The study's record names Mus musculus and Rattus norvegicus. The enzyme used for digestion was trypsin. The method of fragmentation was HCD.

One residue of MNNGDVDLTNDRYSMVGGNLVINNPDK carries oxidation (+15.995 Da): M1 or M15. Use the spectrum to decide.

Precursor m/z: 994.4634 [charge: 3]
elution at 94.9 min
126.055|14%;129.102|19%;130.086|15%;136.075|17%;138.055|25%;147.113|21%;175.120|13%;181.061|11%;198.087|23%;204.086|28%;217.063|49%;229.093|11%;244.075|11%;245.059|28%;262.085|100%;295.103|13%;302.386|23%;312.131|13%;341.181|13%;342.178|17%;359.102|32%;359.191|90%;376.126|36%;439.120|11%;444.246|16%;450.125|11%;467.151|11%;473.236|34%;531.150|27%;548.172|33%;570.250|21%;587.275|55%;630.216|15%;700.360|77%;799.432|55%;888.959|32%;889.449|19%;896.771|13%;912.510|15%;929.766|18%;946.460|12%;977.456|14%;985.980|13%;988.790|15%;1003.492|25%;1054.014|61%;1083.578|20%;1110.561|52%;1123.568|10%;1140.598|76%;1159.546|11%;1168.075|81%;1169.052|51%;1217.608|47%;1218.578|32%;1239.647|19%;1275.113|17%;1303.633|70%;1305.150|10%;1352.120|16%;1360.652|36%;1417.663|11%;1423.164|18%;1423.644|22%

Assigned site M1: M[Oxidation]NNGDVDLTNDRYSMVGGNLVINNPDK. Ion(s) b2 at 262.085, y19++ at 1054.014 and y21++ at 1168.075: match for M1, no match for M15.

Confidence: confident
Marked peaks:
| m/z | ion |
|---|---|
| 262.085 | b2 |
| 359.191 | y3 |
| 1168.075 | y21++ |
| 700.360 | y6 |
| 1140.598 | y11 |
| 1303.633 | y24++ |
| 1054.014 | y19++ |
| 799.432 | y7 |
| 587.275 | y5 |
| 1110.561 | y20++ |
| 1217.608 | y22++ |
| 376.126 | b3 |
| 473.236 | y4 |
| 548.172 | b5 |
| 888.959 | y16++ |
| 359.102 | b3-NH3 |
| 245.059 | b2-NH3 |
| 531.150 | b5-NH3 |
| 1003.492 | y18++ |
| 198.087 | b2-CH4SO |
| 570.250 | y5-NH3 |
| 147.113 | y1 |
| 1083.578 | y10 |
| 129.102 | y1-H2O |
| 1239.647 | y12 |
| 889.449 | y16++ isotope |
| 136.075 | Y immonium |
| 1275.113 | y23++ |
| 342.178 | int(INN) |
| 1352.120 | b25-NH3++ |
| 988.790 | precursor-NH3+++ |
| 630.216 | b6-NH3 |
| 130.086 | y1-NH3 |
| 912.510 | y8 |
| 312.131 | b3-CH4SO |
| 341.181 | y3-H2O |
| 946.460 | y17++ |
| 244.075 | b2-H2O |
| 1159.546 | y21-NH3++ |
| 1417.663 | y26++ |
| 229.093 | int(NN) |
| 1123.568 | y11-NH3 |